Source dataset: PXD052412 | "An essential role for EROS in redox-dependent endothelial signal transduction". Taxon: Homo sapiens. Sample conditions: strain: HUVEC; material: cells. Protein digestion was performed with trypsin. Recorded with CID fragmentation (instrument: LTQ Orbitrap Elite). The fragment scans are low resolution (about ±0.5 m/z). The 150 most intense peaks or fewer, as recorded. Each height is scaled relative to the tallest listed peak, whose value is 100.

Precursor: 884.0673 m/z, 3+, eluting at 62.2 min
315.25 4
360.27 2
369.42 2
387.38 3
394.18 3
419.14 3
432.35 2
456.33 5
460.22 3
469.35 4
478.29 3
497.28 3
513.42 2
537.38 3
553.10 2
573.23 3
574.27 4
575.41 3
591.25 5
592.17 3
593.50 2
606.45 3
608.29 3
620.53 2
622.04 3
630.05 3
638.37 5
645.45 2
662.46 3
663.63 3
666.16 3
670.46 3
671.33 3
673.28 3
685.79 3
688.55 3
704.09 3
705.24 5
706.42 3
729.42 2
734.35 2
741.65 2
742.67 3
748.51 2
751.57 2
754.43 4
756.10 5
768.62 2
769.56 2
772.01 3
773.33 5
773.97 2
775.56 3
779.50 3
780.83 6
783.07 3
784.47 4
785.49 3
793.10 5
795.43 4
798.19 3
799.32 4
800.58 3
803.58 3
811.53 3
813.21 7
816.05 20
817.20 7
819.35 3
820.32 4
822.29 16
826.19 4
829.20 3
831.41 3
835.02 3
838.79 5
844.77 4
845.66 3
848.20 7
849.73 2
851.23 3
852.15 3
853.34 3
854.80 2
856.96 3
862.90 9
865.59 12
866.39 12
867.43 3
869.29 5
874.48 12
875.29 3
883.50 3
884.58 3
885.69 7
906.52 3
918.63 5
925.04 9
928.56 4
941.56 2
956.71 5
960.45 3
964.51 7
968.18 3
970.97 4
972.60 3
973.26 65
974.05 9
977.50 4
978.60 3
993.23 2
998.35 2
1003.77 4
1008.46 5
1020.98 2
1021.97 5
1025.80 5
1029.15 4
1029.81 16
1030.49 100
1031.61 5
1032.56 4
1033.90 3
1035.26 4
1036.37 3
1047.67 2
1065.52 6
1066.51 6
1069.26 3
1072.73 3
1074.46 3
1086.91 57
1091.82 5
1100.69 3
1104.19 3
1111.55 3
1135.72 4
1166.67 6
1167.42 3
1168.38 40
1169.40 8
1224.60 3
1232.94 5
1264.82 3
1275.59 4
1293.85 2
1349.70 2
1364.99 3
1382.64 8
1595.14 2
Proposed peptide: EGYQDYYPEEANGNTGASPYRLR
Confidence: 0.90
Mods: none | Monoisotopic mass: 2649.1732 Da | Precursor mass error: +2.6 ppm | Protein: Amyloid-beta A4 precursor protein-binding family A member 2 (APBA2, Q99767) | Protein's organism: Homo sapiens
Assignments:
b4	478.29
b14++	816.05
y21+++	822.29
y18++	1029.81
y19++	1086.91